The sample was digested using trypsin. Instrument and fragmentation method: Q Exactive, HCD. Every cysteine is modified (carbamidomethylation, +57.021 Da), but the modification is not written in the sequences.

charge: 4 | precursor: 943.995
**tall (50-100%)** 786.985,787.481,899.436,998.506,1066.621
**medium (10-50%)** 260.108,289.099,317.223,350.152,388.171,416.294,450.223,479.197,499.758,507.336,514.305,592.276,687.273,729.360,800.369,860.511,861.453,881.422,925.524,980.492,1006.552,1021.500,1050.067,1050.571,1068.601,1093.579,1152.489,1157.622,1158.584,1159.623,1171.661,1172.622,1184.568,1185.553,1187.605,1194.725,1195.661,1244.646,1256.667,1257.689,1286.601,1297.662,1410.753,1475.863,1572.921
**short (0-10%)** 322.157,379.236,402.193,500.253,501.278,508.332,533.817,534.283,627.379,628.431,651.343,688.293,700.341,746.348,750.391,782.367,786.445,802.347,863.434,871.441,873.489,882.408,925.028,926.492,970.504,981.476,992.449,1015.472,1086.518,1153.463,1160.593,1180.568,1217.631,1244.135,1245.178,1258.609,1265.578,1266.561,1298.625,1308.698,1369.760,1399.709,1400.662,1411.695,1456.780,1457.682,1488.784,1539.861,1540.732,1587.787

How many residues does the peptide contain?
Residues: 34.

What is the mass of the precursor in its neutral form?
3771.951 Da. Working: subtract the proton mass 1.00728 from the m/z, then multiply by 4.

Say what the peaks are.
899.44 is b8, 998.51 is b9, 1066.62 is y10, 787.48 is y15²⁺ iso1, 786.99 is y15²⁺, 800.37 is b7, 1187.61 is y22²⁺, 1572.92 is y15, 289.10 is int CQ, 1286.60 is b11, 507.34 is int PPALK, 1093.58 is y20²⁺, 1050.57 is y19²⁺ iso1, 317.22 is y3, 860.51 is y16²⁺, 388.17 is int VCQ, 687.27 is b6, 1475.86 is y14, 881.42 is b8-H2O, 450.22 is b8²⁺, 1050.07 is y19²⁺, 1006.55 is y18²⁺, 499.76 is b9²⁺, 1194.73 is y11, 980.49 is b9-H2O, 416.29 is y4, 260.11 is int VC, 925.52 is y17²⁺ iso1, 871.44 is a8, 700.34 is b12²⁺, 782.37 is b7-H2O, 379.24 is int PPAL, 970.50 is a9, 925.03 is y17²⁺, 628.43 is y6, 651.34 is int PPEDLV, 533.82 is y10²⁺

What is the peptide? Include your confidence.
HTFGEDLVVCQIGMSSYEFPPALKPPEDLVVLGK
Assignment confidence: confident

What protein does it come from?
NF-kappa-B-repressing factor (NKRF, O15226), residues 289 to 322.

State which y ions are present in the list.
y3, y4, y6, y10, y11, y14, y15, y16, y17, y18, y19, y20 and y22.

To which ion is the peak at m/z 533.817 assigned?
It is y10²⁺ at m/z 533.817: the last 10 residues (PPEDLVVLGK), charge 2+.

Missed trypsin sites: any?
Count: 0.